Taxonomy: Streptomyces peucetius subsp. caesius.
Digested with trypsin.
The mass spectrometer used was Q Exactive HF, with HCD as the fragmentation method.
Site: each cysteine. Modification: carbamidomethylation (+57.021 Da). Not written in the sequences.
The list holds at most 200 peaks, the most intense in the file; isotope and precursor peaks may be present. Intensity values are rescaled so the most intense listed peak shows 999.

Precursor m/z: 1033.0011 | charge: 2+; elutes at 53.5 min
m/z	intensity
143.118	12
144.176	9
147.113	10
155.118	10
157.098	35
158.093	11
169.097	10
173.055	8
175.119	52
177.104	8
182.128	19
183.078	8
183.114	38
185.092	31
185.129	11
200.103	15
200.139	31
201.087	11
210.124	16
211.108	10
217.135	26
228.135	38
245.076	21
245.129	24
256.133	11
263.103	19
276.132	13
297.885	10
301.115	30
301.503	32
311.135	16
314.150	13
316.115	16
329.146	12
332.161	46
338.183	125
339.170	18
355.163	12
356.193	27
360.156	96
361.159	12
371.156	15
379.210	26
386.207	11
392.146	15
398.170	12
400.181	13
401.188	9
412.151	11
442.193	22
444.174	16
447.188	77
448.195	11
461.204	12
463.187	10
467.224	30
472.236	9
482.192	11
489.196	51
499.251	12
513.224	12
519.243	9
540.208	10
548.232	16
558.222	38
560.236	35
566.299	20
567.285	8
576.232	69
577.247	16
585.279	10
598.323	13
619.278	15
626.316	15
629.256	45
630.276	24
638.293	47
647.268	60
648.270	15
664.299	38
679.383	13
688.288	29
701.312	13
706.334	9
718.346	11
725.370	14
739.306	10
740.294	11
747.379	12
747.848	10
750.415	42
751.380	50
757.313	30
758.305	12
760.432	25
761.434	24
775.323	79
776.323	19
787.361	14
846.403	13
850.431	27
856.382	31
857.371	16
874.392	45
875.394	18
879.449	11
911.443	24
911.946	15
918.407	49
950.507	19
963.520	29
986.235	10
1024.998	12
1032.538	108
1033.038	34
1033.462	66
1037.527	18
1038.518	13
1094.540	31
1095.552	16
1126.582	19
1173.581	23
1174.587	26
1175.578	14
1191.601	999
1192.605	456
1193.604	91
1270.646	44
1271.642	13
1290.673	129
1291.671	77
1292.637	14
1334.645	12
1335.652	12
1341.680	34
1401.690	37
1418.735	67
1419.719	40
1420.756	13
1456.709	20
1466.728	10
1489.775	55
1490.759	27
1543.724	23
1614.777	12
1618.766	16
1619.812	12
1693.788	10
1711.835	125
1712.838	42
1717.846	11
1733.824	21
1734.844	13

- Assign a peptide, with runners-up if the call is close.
  SPFDEAQVPGSAEALVEYR
Confidence: 99%

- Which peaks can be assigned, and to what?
  1191.601	y11
1192.605	y11 isotope
1290.673	y12
338.183	y2
360.156	internal PFD
1193.604	y11 2nd isotope
775.323	b7
1291.671	y12 isotope
447.188	b4
576.232	b5
1418.735	y13
647.268	b6
1489.775	y14
175.119	y1
489.196	internal PFDE
332.161	b3
629.256	b6-H2O
874.392	b8
750.415	y6
558.222	b5-H2O
228.135	internal QV
1401.690	y13-NH3
560.236	internal PFDEA
157.098	a2
856.382	b8-H2O
1094.540	y10
185.092	b2
200.139	internal QV-CO
467.224	y3
757.313	b7-H2O
1174.587	y11-NH3
217.135	internal PF-CO
245.129	internal PF
1173.581	y11-H2O
442.193	internal PGSAE
1733.824	y16
245.076	internal DE
566.299	y4
263.103	internal FD
776.323	b7 isotope
950.507	y8
875.394	b8 isotope
1037.527	y9
1095.552	y10 isotope
857.371	b8-NH3
316.115	internal DEA
444.174	internal DEAQ
548.232	a5
311.135	internal EAQ-H2O
200.103	internal AQ
648.270	b6 isotope
392.146	internal FDE
314.150	b3-H2O
679.383	y5
846.403	a8
361.159	internal PFD isotope
329.146	internal EAQ
758.305	b7-NH3
201.087	internal EA
185.129	internal AL
879.449	y7
448.195	b4 isotope
158.093	y1-NH3
183.078	internal EA-H2O